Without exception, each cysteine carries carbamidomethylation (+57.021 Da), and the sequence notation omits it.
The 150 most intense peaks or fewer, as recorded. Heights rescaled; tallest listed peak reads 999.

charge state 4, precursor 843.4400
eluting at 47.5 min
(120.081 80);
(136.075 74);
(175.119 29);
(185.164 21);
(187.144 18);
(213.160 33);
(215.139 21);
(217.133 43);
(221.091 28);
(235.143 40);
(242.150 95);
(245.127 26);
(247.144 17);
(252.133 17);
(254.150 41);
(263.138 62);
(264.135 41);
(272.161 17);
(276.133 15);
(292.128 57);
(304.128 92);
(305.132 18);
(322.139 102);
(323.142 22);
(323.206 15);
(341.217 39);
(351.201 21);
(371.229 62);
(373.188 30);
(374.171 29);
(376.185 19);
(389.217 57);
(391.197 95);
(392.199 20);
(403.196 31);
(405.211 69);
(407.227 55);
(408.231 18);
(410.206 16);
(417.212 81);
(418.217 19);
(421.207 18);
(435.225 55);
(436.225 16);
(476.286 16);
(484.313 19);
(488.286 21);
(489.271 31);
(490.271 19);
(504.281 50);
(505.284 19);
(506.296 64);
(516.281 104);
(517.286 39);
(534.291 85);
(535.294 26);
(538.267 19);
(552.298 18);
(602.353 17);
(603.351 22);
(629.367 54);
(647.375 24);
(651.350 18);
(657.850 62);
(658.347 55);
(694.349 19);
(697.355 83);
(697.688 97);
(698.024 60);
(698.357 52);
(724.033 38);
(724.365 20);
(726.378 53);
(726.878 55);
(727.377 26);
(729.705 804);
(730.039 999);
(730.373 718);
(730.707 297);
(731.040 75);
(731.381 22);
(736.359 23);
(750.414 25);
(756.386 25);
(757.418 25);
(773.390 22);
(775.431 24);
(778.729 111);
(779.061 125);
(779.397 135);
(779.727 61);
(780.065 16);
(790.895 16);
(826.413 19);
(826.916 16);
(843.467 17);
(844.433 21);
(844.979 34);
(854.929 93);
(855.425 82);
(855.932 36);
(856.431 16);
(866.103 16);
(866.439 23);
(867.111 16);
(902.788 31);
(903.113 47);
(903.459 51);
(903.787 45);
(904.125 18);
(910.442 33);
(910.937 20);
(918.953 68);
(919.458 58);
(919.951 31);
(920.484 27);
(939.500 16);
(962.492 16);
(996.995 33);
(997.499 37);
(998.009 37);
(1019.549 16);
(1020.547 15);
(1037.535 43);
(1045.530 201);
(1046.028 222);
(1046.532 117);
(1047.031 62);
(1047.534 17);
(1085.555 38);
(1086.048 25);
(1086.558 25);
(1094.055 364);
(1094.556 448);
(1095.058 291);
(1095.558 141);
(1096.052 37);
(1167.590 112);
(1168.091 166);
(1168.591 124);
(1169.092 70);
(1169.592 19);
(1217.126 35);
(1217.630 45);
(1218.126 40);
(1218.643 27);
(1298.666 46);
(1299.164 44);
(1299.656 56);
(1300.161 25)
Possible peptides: {"YGTIVIQYVFPPGVQGAEHPNPGVRYPGTTR": 0.99}
Share of listed intensity explained: 89%
Protein: Probable E3 ubiquitin-protein ligase DTX3 (DTX3, Q8N9I9)
Protein positions: 235-265
Species: Homo sapiens
Order not fixed by the main ion series: Y1-G2, G13-V14, P20-N21, P22-R25, Y26-T30
Annotation:
y21^3 isotope	730.039
y21^3	729.705
y21^3 2nd isotope	730.373
y21^2 isotope	1094.556
y21^2	1094.055
y21^3 3rd isotope	730.707
y21^2 2nd isotope	1095.058
y20^2 isotope	1046.028
y20^2	1045.530
y22^2 isotope	1168.091
y21^2 3rd isotope	1095.558
y22^3 2nd isotope	779.397
y22^3 isotope	779.061
y22^2 2nd isotope	1168.591
y20^2 2nd isotope	1046.532
y22^2	1167.590
y22^3	778.729
b5-H2O	516.281
b3	322.139
y20^3 isotope	697.688
internal-QYV	391.197
internal-IQ	242.150
y16^2	854.929
b3-H2O	304.128
b5	534.291
y20^3	697.355
y16^2 isotope	855.425
b4-H2O	417.212
imm F	120.081
imm Y	136.075
y22^2 3rd isotope	1169.092
internal-IQY	405.211
y17^2	918.953
a5	506.296
y12^2	657.850
y20^2 3rd isotope	1047.031
internal-GTIV	371.229
internal-YV	263.138
y22^3 3rd isotope	779.727
y20^3 2nd isotope	698.024
y17^2 isotope	919.458
internal-QY	292.128
y24^2 2nd isotope	1299.656
b4	435.225
y12^2 isotope	658.347
y13^2 isotope	726.878
a4	407.227
b6-H2O	629.367
y13^2	726.378
y20^3 3rd isotope	698.357
internal-VIQY	504.281
y24^2	1298.666
y23^2 isotope	1217.630
y24^2 isotope	1299.164
internal-FP-CO	217.133
internal-PGV	254.150
internal-QY-CO	264.135
y23^2 2nd isotope	1218.126
internal-YV-CO	235.143
internal-VIQ	341.217
b5-H2O isotope	517.286
y21-NH3^2	1085.555
y19^2 2nd isotope	998.009
y19^2 isotope	997.499
y16^2 2nd isotope	855.932
y23^2	1217.126
internal-IV	213.160
y19^2	996.995
y17-NH3^2	910.442
y17^2 2nd isotope	919.951
y1	175.119
b2	221.091
b8-H2O	920.484
b5 isotope	535.294
internal-FP	245.127
y13^2 2nd isotope	727.377
b7-H2O	757.418
y24^2 3rd isotope	1300.161
y21-NH3^2 isotope	1086.048
y21-NH3^2 2nd isotope	1086.558
b6	647.375
b7	775.431
y24^3 isotope	866.439
b3 isotope	323.142
internal-IV-CO	185.164
internal-PPGV	351.201
internal-TI	215.139
y17-NH3^2 isotope	910.937
internal-QYV isotope	392.199
b4-H2O isotope	418.217
y15^2	826.413
y6	694.349
internal-VIQY isotope	505.284
internal-QYVF	538.267
internal-TI-CO	187.144
y10^2	552.298
a4 isotope	408.231
b3-H2O isotope	305.132
internal-PPG	252.133
internal-GTI	272.161
internal-VF	247.144
b4 isotope	436.225
y15^2 isotope	826.916
internal-YVF	410.206
y16^2 3rd isotope	856.431
y24^3	866.103
y14^2	790.895
b9-H2O	1019.549
b9-H2O isotope	1020.547

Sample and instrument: Biological source: Homo sapiens. Protease for the digest: trypsin. Fragmentation was done with HCD.